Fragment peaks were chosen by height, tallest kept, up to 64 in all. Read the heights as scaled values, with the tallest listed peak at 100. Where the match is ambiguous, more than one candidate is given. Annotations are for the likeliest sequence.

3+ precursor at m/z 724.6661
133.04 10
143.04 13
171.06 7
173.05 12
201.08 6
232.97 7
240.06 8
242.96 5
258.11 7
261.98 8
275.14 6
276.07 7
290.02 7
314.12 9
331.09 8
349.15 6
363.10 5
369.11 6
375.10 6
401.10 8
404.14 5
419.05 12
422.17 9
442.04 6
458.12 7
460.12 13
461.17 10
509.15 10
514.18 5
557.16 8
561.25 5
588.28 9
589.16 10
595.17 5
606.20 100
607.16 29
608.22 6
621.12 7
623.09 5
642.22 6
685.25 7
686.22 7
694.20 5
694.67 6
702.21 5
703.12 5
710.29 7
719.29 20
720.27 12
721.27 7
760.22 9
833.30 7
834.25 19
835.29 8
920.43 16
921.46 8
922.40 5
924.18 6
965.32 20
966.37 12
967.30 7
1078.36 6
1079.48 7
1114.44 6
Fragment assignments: 275.14 is y2 +QK, 422.17 is y3 +F, 509.15 is y4 +S, 606.20 is y5 +P, 719.29 is y6 +I, 834.25 is y7 +D, 965.32 is y8 +M, 171.06 is b2 +GL, 331.09 is b3 +C(+57.02), 460.12 is b4 +E, 589.16 is b5 +E, 833.30 is b7 +ML, 258.11 is y2-17, 404.14 is y3-18, 588.28 is y5-18, 442.04 is b4-18, 595.17 is b10-18(2+), 143.04 is a2, 607.16 is y5 M+1, 835.29 is y7 M+1, 966.37 is y8 M+1
Candidate sequences:
  GLC(+57.02)EEMLNM(+15.99)LMDIPSFQK (prob. 90%)
  GLC(+57.02)EEMLNMLM(+15.99)DIPSFQK (prob. 5%)
Modifications: carbamidomethylation on C3 and oxidation on M9
Chemical formula: C92H150N22O30S4
Calculated mass: 2170.9771 Da
Share of listed intensity explained: 51%
Neutral mass: 2170.976 Da

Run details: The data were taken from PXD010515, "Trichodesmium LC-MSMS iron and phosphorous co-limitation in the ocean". The sample derives from Trichodesmium erythraeum IMS101. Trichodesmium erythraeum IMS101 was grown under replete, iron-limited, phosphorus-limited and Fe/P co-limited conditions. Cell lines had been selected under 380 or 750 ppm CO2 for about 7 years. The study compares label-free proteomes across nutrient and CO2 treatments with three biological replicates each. Sample details: strain: IMS101. Proteolysis: trypsin. Recorded on Orbitrap Fusion. Fragment m/z values are accurate only to about 0.5.